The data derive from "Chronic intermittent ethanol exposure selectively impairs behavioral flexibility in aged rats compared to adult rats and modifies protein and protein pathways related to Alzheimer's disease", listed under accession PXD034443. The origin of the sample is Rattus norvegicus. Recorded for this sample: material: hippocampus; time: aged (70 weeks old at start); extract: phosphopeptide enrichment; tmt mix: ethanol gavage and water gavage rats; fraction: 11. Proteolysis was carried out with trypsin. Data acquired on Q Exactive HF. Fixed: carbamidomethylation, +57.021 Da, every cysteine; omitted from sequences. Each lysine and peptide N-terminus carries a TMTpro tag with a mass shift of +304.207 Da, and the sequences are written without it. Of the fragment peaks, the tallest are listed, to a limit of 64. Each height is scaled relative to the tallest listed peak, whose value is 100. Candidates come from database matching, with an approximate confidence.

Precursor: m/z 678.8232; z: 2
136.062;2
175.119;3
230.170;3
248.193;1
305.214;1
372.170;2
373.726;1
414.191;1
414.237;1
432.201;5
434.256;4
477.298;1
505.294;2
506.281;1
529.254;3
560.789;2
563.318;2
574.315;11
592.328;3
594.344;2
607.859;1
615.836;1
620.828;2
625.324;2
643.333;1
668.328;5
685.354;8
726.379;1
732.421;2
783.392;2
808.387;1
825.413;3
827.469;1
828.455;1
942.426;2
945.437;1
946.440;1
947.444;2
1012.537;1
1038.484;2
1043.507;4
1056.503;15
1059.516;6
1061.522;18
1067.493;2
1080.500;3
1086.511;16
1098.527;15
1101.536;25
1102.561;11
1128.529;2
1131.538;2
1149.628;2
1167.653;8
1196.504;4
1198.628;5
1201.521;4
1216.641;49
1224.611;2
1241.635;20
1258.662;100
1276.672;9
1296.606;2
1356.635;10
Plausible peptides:
* EAS[+79.9663]PRPCR, probability 0.90
Mass error: -1.7 ppm | Matched intensity: 14% | Cleavages seen: 5 of 7 | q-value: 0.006 | Precursor neutral mass: 1355.632 Da
Ions assigned:
175.119,y(1)
432.201,y(3)
685.354,y(5)
434.256,b(1)
505.294,b(2)
414.191,y(3)-H2O
668.328,y(5)-NH3
825.413,y(7)-H3PO4
574.315,b(3)-H3PO4
827.469,b(5)-H3PO4
414.237,b(5)-H3PO4^2
477.298,a(2)
1356.635,parent
305.214,tag ion